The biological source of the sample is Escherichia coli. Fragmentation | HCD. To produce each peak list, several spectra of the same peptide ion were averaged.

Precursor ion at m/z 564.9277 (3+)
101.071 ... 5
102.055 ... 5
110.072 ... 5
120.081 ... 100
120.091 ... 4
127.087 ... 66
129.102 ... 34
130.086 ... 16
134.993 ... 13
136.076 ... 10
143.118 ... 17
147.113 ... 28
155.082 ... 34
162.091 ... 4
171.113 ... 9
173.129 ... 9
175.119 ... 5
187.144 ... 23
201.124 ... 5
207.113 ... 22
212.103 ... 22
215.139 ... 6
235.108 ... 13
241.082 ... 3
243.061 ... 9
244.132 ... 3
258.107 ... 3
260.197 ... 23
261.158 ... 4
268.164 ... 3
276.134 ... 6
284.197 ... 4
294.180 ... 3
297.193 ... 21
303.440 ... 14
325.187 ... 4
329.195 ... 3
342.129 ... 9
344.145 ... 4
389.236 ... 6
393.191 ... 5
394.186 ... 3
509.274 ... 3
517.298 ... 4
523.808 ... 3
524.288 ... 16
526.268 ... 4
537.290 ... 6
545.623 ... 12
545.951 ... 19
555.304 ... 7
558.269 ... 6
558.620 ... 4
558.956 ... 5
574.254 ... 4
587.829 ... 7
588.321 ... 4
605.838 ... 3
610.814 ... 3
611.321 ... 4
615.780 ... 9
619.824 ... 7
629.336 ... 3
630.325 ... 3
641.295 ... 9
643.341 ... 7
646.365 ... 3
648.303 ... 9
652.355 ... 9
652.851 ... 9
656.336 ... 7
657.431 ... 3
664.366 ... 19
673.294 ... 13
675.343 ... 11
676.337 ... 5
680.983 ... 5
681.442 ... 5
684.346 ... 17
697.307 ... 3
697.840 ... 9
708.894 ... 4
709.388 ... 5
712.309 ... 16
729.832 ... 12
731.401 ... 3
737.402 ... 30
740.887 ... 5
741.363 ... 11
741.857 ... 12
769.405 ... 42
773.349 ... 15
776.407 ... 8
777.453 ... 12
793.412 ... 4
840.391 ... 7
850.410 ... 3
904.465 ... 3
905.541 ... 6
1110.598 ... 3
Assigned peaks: 175.12 [y1 +R], 393.19 [y3 +AM(ox)], 712.31 [y6 +GFD], 840.39 [y7 +K], 558.27 [y9^2 +FQ], 615.78 [y10^2 +D], 673.29 [y11^2 +D], 729.83 [y12^2 +I], 773.35 [y13^2 +S], 235.11 [b2 +FS], 329.20 [y3-64], 648.30 [y6-64], 776.41 [y7-64], 904.47 [y8-64], 526.27 [y9-64^2], 641.30 [y11-64^2], 697.84 [y12-64^2], 741.36 [y13-64^2], 207.11 [a2], 344.15 [int IDD], 101.07 [imm(Q)], 120.08 [imm(F)], 741.86 [y13-64^2 13C]
Sequence: FSIDDFQKGFDAM(ox)R [high, 99%]
Elemental formula: C75H109N19O24S; Share of listed intensity explained: 28%; Bonds covered: 9 of 13; Protein: L-threonine 3-dehydrogenase (tdh, P07913); Order not fixed by the main ion series: F6-Q7, G9-D11, A12-M13